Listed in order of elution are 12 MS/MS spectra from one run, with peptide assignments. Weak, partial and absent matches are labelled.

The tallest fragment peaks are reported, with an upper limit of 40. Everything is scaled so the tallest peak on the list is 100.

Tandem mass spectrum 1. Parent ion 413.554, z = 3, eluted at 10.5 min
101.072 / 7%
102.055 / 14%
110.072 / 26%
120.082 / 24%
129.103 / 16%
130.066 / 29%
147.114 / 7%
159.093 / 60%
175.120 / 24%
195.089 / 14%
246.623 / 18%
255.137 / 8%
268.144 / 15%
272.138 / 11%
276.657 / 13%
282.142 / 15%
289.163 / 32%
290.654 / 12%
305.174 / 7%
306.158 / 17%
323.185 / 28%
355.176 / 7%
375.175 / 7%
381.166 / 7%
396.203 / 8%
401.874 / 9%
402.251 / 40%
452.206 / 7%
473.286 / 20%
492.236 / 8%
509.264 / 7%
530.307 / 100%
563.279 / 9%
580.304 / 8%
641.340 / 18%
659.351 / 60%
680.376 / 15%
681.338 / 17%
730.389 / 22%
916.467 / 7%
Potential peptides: {"KGHWAEGAINR": "99%"}
Calculated monoisotopic mass: 1237.6316 Da
Intensity explained: 80%
Observed mass: 1237.640 Da
Marked peaks: 530.31 = y(5); 159.09 = imm. W; 659.35 = y(6); 402.25 = y(3); 289.16 = y(2); 323.19 = b(3); 110.07 = imm. H; 175.12 = y(1); 730.39 = y(7); 473.29 = y(4); 641.34 = y(6)-H2O; 246.62 = b(4)-NH3 2+; 306.16 = b(3)-NH3; 282.14 = b(5)-NH3 2+; 195.09 = int GH; 102.06 = imm. E; 290.65 = b(5) 2+; 272.14 = y(2)-NH3; 563.28 = b(5)-NH3; 580.30 = b(5); 255.14 = b(4) 2+; 492.24 = b(4)-NH3; 509.26 = b(4); 381.17 = int GHW; 375.18 = b(7)-NH3 2+; 355.18 = b(6) 2+; 916.47 = y(8); 452.21 = int GHWA; 305.17 = b(3)-H2O

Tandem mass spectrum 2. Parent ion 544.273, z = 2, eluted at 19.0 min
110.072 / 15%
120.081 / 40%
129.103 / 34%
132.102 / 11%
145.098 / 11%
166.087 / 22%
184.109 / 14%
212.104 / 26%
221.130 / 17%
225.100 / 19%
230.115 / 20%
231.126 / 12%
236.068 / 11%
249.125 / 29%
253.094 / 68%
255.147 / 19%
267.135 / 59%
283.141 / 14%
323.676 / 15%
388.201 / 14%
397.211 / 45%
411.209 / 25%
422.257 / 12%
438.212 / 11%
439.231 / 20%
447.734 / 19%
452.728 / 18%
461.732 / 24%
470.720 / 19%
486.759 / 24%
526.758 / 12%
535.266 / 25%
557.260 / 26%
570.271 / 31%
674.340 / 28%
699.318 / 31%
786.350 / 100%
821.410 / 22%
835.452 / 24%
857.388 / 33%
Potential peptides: {"DHGKHVFTF": "99%"}
Calculated monoisotopic mass: 1086.5247 Da
Intensity explained: 47%
Observed mass: 1086.531 Da
Marked peaks: 253.09 = b(2); 267.14 = y(2); 120.08 = imm. F; 249.13 = y(2)-H2O; 674.34 = b(6); 557.26 = b(5)-H2O; 535.27 = p-H2O 2+; 411.21 = b(7) 2+; 835.45 = y(7); 461.73 = b(8) 2+; 486.76 = y(8) 2+; 166.09 = y(1); 821.41 = b(7); 225.10 = a(2); 452.73 = b(8)-H2O 2+; 110.07 = imm. H; 438.21 = b(4)

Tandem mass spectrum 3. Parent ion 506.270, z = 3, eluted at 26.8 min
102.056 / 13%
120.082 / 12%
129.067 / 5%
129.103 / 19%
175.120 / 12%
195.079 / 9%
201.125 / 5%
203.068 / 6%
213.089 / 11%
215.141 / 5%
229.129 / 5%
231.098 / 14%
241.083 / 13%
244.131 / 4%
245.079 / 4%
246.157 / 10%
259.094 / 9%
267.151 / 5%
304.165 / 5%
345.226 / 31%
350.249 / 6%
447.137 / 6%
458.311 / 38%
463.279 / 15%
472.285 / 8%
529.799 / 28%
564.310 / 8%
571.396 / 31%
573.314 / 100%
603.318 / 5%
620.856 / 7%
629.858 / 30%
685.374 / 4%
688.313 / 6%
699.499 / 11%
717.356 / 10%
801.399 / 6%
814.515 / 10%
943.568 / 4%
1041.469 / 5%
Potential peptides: {"EELSDEDKLIVAR": "99%"}
Calculated monoisotopic mass: 1515.7781 Da
Intensity explained: 81%
Observed mass: 1515.788 Da
Marked peaks: 573.31 = y(10) 2+; 458.31 = y(4); 345.23 = y(3); 571.40 = y(5); 629.86 = y(11) 2+; 529.80 = y(9) 2+; 463.28 = y(8)-H2O 2+; 231.10 = a(2); 241.08 = b(2)-H2O; 102.06 = a(1); 175.12 = y(1); 699.50 = y(6); 814.52 = y(7); 246.16 = y(2); 259.09 = b(2); 564.31 = y(10)-H2O 2+; 472.29 = y(8) 2+; 620.86 = y(11)-H2O 2+; 203.07 = int SD; 350.25 = y(6) 2+; 447.14 = int SDED; 201.13 = int LS; 229.13 = y(2)-NH3; 244.13 = int DK; 685.37 = y(12)-H2O 2+; 245.08 = int DE; 943.57 = y(8)

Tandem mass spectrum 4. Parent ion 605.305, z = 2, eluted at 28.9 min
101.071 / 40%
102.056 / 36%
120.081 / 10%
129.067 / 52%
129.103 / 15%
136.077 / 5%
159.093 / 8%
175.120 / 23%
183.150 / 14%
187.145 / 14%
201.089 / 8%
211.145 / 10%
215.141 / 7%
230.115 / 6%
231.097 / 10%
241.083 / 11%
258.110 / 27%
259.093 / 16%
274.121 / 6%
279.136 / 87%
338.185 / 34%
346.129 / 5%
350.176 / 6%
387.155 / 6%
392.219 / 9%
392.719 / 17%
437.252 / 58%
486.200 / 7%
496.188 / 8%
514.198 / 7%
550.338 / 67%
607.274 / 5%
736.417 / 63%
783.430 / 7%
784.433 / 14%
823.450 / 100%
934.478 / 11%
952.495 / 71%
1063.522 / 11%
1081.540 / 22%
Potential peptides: {"GAEESWIVYR": "99%"}
Calculated monoisotopic mass: 1208.5826 Da
Intensity explained: 75%
Observed mass: 1208.595 Da
Marked peaks: 823.45 = y(6); 952.50 = y(7); 550.34 = y(4); 736.42 = y(5); 437.25 = y(3); 129.07 = b(2); 101.07 = a(2); 102.06 = imm. E; 338.19 = y(2); 258.11 = b(3); 175.12 = y(1); 1081.54 = y(8); 259.09 = int EE; 241.08 = int EE-H2O; 1063.52 = y(8)-H2O; 934.48 = y(7)-H2O; 231.10 = int EE-CO; 159.09 = imm. W; 201.09 = int AE; 387.16 = b(4); 274.12 = int SW; 230.12 = a(3); 136.08 = imm. Y; 346.13 = int EES

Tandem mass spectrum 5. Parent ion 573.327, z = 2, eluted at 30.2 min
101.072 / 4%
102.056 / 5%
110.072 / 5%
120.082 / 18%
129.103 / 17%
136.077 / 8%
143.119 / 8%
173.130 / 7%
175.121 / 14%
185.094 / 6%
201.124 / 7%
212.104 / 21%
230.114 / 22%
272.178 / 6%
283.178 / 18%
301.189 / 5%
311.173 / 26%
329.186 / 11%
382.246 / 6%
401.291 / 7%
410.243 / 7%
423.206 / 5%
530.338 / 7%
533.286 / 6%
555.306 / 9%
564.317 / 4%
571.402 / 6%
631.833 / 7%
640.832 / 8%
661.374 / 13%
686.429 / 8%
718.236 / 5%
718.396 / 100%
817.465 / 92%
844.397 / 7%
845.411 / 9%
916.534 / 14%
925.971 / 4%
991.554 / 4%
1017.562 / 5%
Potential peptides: {"GATVVGMEILR": "99%"}
Calculated monoisotopic mass: 1144.6274 Da
Intensity explained: 68%
Observed mass: 1144.639 Da
Marked peaks: 718.40 = y(6); 817.47 = y(7); 311.17 = b(4)-H2O; 230.11 = b(3); 212.10 = b(3)-H2O; 916.53 = y(8); 175.12 = y(1); 661.37 = y(5); 329.19 = b(4); 201.12 = int TV; 173.13 = int TV-CO; 530.34 = y(4); 410.24 = b(5)-H2O; 401.29 = y(3); 102.06 = imm. E; 301.19 = a(4); 101.07 = a(2); 564.32 = p-H2O 2+

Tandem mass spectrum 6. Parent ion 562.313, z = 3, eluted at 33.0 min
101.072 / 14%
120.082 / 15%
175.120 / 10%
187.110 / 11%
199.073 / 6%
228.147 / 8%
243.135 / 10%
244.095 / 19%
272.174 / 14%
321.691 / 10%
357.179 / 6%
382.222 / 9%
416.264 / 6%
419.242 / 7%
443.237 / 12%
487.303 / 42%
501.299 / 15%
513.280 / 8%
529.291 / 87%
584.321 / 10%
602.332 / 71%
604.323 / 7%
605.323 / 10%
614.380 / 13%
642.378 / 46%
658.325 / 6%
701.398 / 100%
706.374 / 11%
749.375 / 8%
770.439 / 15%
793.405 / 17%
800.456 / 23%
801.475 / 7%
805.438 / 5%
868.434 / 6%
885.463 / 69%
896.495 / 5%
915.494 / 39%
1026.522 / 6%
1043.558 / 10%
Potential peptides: {"RAPGFLQDVVDAQIR": "99%"}
Calculated monoisotopic mass: 1683.9057 Da
Intensity explained: 82%
Observed mass: 1683.917 Da
Marked peaks: 701.40 = y(6); 529.29 = b(5); 602.33 = y(5); 885.46 = b(8); 642.38 = b(6); 487.30 = y(4); 915.49 = y(8); 244.10 = int QD; 501.30 = a(5); 770.44 = b(7); 120.08 = imm. F; 101.07 = imm. Q; 614.38 = a(6); 443.24 = b(8) 2+; 1043.56 = y(9); 584.32 = y(5)-H2O; 175.12 = y(1); 321.69 = b(6) 2+; 382.22 = b(4); 513.28 = y(9)-H2O 2+; 228.15 = b(2); 658.33 = int PGFLQD; 868.43 = b(8)-NH3; 416.26 = y(3); 357.18 = int LQD; 1026.52 = y(9)-NH3

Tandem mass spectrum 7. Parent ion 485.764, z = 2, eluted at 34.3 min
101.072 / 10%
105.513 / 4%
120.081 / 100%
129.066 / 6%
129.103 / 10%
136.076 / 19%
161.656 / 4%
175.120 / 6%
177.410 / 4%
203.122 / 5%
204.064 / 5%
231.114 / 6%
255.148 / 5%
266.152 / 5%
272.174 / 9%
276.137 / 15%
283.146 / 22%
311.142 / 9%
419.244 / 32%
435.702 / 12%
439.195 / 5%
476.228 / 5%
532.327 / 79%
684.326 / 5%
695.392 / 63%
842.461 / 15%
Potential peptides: {"GAFYLFPR": "99%"}
Calculated monoisotopic mass: 969.5072 Da
Intensity explained: 85%
Observed mass: 969.513 Da
Marked peaks: 120.08 = imm. F; 532.33 = y(4); 695.39 = y(5); 419.24 = y(3); 283.15 = int FY-CO; 136.08 = imm. Y; 276.14 = b(3); 842.46 = y(6); 101.07 = a(2); 272.17 = y(2); 311.14 = int FY; 175.12 = y(1); 129.07 = b(2); 255.15 = y(2)-NH3

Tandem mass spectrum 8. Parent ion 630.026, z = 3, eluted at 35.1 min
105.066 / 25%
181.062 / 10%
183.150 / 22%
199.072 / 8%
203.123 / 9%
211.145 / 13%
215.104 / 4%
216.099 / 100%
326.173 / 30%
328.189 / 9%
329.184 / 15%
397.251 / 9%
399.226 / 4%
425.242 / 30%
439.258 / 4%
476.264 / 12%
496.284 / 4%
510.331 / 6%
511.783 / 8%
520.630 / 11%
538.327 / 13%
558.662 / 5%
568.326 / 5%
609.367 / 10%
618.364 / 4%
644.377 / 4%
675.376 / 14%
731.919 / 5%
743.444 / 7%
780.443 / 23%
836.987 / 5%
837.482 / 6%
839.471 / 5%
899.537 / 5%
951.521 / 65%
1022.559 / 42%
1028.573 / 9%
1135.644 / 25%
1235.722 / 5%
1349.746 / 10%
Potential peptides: {"SQLPIDVIAPSHGVIWR": "90%"}
Calculated monoisotopic mass: 1887.0367 Da
Intensity explained: 82%
Observed mass: 1887.056 Da
Marked peaks: 216.10 = b(2); 951.52 = y(8); 1022.56 = y(9); 326.17 = int PID; 425.24 = int PIDV; 1135.64 = y(10); 780.44 = y(14) 2+; 183.15 = int LP-CO; 329.18 = b(3); 675.38 = y(12) 2+; 211.15 = int LP; 538.33 = int PIDVI; 476.26 = y(8) 2+; 520.63 = y(14) 3+; 609.37 = int PIDVIA; 1349.75 = y(12); 328.19 = int IDV; 511.78 = y(9) 2+; 199.07 = b(2)-NH3; 837.48 = y(15) 2+ iso1; 731.92 = y(13) 2+; 568.33 = y(10) 2+; 836.99 = y(15) 2+; 439.26 = int LPID; 215.10 = int DV; 399.23 = int DVIA

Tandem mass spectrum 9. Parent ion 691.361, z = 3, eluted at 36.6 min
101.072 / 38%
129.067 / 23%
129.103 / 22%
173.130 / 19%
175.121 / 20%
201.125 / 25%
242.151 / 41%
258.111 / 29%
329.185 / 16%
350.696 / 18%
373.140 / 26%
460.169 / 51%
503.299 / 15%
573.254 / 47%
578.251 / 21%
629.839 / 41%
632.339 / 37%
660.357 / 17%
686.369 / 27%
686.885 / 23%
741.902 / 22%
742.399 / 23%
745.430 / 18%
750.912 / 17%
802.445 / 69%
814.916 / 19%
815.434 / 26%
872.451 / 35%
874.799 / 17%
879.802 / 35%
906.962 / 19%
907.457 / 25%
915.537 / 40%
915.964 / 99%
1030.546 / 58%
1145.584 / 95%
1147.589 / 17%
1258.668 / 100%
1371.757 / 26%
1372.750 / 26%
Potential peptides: {"GAISDEQILDDLGIEEAKR": "99%"}
Calculated monoisotopic mass: 2071.0433 Da
Intensity explained: 83%
Observed mass: 2071.061 Da
Marked peaks: 1258.67 = y(11); 915.96 = y(16) 2+; 1145.58 = y(10); 802.45 = y(7); 1030.55 = y(9); 460.17 = int SDEQ; 573.25 = b(6); 629.84 = y(11) 2+; 242.15 = b(3); 915.54 = y(8); 101.07 = a(2); 632.34 = y(5); 872.45 = y(15) 2+; 258.11 = int EQ; 686.37 = y(12) 2+; 1372.75 = y(12) iso1; 1371.76 = y(12); 373.14 = int DEQ; 201.13 = int IS; 907.46 = y(16)-NH3 2+; 742.40 = y(13)-NH3 2+ iso1; 129.07 = b(2); 741.90 = y(13)-NH3 2+; 175.12 = y(1); 173.13 = int IS-CO; 906.96 = y(16)-H2O 2+; 745.43 = y(6); 329.19 = b(4); 503.30 = y(4)

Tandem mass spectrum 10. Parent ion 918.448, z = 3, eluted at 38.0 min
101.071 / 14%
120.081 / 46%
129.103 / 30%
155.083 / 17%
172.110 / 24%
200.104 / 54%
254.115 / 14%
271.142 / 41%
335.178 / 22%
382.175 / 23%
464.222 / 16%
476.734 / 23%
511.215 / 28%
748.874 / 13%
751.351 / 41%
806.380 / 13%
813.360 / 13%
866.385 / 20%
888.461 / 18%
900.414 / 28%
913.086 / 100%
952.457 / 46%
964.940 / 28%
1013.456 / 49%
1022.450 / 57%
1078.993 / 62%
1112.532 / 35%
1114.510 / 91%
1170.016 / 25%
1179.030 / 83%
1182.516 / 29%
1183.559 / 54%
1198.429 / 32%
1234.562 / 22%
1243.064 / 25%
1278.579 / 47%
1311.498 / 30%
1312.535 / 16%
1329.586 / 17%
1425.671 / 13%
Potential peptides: {"QAAQEALDEGMDANKAVFEGLVEGMK picked at isotope +2": "60%"}
Observed mass: 2752.322 Da (M+2 peak)
Marked peaks: 200.10 = b(2); 1013.46 = b(10); 120.08 = imm. F; 271.14 = b(3); 1112.53 = y(21) 2+; 129.10 = y(1)-H2O; 511.22 = b(5)-NH3; 172.11 = a(2); 382.18 = b(4)-NH3; 335.18 = y(3); 464.22 = y(4); 1312.54 = b(13)-H2O; 254.12 = b(3)-NH3; 101.07 = a(1); 813.36 = b(16)-H2O 2+

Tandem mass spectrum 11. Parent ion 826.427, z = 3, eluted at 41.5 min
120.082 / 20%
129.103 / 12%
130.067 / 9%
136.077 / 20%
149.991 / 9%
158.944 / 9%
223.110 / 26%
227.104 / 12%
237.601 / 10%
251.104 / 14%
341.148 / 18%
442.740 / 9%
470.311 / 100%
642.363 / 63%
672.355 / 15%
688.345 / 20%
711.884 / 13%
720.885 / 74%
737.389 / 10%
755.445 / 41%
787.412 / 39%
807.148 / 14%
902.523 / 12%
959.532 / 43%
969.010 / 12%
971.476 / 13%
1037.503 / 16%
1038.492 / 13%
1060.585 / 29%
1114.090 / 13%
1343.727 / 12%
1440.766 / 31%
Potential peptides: {"YSPENPLHVPPWTGFIGDPVVR": "90%"}
Calculated monoisotopic mass: 2476.2539 Da
Intensity explained: 79%
Observed mass: 2476.259 Da
Marked peaks: 470.31 = y(4); 720.89 = y(13) 2+; 642.36 = y(6); 959.53 = y(9); 755.45 = y(7); 1440.77 = y(13); 1060.59 = y(10); 223.11 = a(2); 136.08 = imm. Y; 120.08 = imm. F; 688.35 = int PENPLH; 341.15 = int PEN; 1037.50 = b(9); 672.36 = y(12) 2+; 251.10 = b(2); 711.88 = y(13)-H2O 2+; 1114.09 = y(20) 2+; 227.10 = int PE; 902.52 = y(8); 1343.73 = y(12)

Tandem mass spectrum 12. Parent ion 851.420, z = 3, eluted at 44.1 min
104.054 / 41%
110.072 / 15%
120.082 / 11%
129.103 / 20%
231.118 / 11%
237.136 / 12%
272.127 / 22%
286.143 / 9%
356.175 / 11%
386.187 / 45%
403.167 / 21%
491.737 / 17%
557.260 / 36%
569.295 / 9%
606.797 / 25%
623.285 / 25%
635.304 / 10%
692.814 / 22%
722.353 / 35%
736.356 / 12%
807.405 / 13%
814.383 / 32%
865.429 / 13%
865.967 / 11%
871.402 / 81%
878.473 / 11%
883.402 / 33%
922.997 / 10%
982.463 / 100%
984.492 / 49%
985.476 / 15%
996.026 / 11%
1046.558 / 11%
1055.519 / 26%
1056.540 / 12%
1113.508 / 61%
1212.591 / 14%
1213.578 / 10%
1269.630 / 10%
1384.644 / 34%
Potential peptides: {"AFHPEDSVVMVGDLAIGGEEIHVM": "99%"}
Calculated monoisotopic mass: 2551.2087 Da
Intensity explained: 76%
Observed mass: 2551.238 Da
Marked peaks: 982.46 = b(9); 871.40 = y(8); 1113.51 = b(10); 984.49 = y(9); 386.19 = y(3); 104.05 = imm. M; 557.26 = b(10) 2+; 1384.64 = b(13); 883.40 = b(8); 814.38 = y(7); 1055.52 = y(10); 606.80 = b(11) 2+; 272.13 = int VGD; 692.81 = b(13) 2+; 403.17 = int MVGD; 491.74 = b(9) 2+; 110.07 = imm. H; 1212.59 = b(11); 237.14 = int HV; 356.18 = b(3); 231.12 = y(2)-H2O; 120.08 = imm. F; 635.30 = b(12) 2+; 286.14 = int GDL

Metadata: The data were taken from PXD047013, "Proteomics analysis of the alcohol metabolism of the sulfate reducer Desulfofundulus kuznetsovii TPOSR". Sample organism: Desulfofundulus sp. TPOSR. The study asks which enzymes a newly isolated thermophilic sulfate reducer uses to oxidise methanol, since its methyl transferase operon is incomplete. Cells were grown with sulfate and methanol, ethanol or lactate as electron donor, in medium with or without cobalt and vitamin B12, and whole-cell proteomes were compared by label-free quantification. Cell pellets sonicated in Tris-HCl, reduced (DTT), denatured (urea), alkylated (acrylamide), protein aggregation capture on magnetic beads, trypsin digestion, C8 cleanup; nanoLC C18 50 min gradient, Orbitrap Exploris 480 MS/MS, label-free quantification. Sample conditions: strain: TPOSR (DSM 110707); genome: GCF_011393055.1; material: cells; treatment: methanol (20 mM) as electron donor; time: mid-exponential phase. Digest: trypsin. Fragmentation was carried out by HCD, with Orbitrap Exploris 480 as the instrument.